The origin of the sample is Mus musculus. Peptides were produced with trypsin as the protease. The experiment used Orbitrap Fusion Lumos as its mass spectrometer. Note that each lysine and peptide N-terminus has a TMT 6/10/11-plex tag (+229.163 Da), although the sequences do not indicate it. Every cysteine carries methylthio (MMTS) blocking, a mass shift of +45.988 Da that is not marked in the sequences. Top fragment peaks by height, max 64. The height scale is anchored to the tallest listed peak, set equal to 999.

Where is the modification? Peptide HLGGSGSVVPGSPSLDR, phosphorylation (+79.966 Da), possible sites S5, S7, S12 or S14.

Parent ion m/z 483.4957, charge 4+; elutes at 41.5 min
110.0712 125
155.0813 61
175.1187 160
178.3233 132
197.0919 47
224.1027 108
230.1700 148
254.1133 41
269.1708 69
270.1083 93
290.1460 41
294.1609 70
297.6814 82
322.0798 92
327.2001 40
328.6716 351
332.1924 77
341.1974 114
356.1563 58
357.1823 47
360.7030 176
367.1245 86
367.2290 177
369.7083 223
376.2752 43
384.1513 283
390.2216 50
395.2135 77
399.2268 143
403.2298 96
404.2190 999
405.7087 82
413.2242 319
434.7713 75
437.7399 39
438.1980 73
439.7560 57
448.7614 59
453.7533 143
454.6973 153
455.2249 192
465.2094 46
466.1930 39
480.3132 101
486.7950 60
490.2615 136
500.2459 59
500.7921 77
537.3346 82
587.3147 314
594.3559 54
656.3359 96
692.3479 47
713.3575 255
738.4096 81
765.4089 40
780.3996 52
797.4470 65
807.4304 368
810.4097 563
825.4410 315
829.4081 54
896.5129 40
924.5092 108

For y5^2 at 294.1609, y4 at 490.2615 and y5 at 587.3147, S12 gives a match and placement on S14 gives none. A fit to b7^2 at 413.2242, y8^2 at 454.6973 and b7 at 825.4410 is obtained with S12 and not with S7. Modification at S12 explains b6^2 at 369.7083, b7^2 at 413.2242 and b7 at 825.4410; modification at S5 does not. The site turns out to be S12: HLGGSGSVVPGS(+79.97)PSLDR.

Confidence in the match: 99%
Fragment annotation: 110.07 = immonium H | 155.08 = int(PG) | 175.12 = y1 | 230.17 = tag ion | 269.17 = b3^2 | 290.15 = y2 | 294.16 = y5^2 | 297.68 = b4^2 | 322.08 = int(PGS(+79.97)) | 328.67 = y6-98^2 | 332.19 = b5-18^2 | 341.20 = b5^2 | 357.18 = y7-98^2 | 360.70 = b6-18^2 | 367.23 = b1 | 369.71 = b6^2 | 403.23 = y3 | 404.22 = b7-18^2 | 405.71 = y8-98^2 | 413.22 = b7^2 | 453.75 = b8-18^2 | 454.70 = y8^2 | 480.31 = b2 | 490.26 = y4 | 537.33 = b3 | 587.31 = y5 | 594.36 = b4 | 656.34 = y6-98 | 713.36 = y7-98 | 738.41 = b6 | 797.45 = a7 | 807.43 = b7-18 | 810.41 = y8-98 | 825.44 = b7 | 896.51 = a8 | 924.51 = b8